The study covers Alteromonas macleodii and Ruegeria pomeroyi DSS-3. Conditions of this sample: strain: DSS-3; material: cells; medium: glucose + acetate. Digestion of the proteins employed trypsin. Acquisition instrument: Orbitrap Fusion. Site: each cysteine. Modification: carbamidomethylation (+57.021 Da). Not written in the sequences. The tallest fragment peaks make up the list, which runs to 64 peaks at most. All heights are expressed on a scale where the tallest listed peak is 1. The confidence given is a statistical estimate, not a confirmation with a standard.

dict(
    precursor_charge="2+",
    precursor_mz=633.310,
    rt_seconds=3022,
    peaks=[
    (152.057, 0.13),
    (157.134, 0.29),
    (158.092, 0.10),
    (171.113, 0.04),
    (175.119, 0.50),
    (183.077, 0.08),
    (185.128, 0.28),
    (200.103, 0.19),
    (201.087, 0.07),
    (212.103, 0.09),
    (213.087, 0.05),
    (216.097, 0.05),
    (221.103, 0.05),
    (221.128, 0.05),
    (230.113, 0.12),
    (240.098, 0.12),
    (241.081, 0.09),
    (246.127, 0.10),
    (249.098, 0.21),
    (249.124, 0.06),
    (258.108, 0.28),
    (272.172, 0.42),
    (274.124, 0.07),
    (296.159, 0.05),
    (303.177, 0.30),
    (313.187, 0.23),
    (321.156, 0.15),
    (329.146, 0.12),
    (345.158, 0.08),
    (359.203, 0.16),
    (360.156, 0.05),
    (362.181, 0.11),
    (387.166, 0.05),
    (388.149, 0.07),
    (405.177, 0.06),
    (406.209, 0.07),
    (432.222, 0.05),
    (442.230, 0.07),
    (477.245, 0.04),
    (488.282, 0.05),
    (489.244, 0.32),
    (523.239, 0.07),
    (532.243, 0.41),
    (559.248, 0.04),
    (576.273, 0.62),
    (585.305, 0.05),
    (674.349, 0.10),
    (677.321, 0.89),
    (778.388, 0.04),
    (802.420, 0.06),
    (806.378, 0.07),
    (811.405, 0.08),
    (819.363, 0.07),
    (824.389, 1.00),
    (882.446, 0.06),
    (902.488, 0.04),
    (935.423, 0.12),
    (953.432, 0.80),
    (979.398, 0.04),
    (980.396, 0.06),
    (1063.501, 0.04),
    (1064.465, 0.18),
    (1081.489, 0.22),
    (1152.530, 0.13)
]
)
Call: LAQEFTSGEGAR
Conf.: 99%
Next best: nothing close
Molecular formula: C53H84N16O20; Share of listed intensity explained: 72%; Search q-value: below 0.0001; Source protein: DNA 3'-5' helicase (SPO3873, Q5LLP9); Position in protein: 408-419; Taxon: Ruegeria pomeroyi; Precursor neutral mass: 1264.605 Da; Order not shown by the fragments: G10-A11
Peaks accounted for: 157.13 -> a2, 158.09 -> y1-NH3, 175.12 -> y1, 185.13 -> b2, 200.10 -> internal AQ, 221.13 -> internal FT-CO, 230.11 -> internal QE-CO, 240.10 -> internal QE-H2O, 249.12 -> internal FT, 258.11 -> internal QE, 296.16 -> b3-NH3, 303.18 -> y3, 313.19 -> b3, 329.15 -> internal AQE, 387.17 -> internal QEF-H2O, 405.18 -> internal QEF, 432.22 -> y4, 442.23 -> b4, 489.24 -> y5, 532.24 -> y10-H2O 2+, 559.25 -> y6-NH3, 576.27 -> y6, 677.32 -> y7, 806.38 -> y8-H2O, 824.39 -> y8, 935.42 -> y9-H2O, 953.43 -> y9, 1064.47 -> y10-NH3, 1081.49 -> y10, 1152.53 -> y11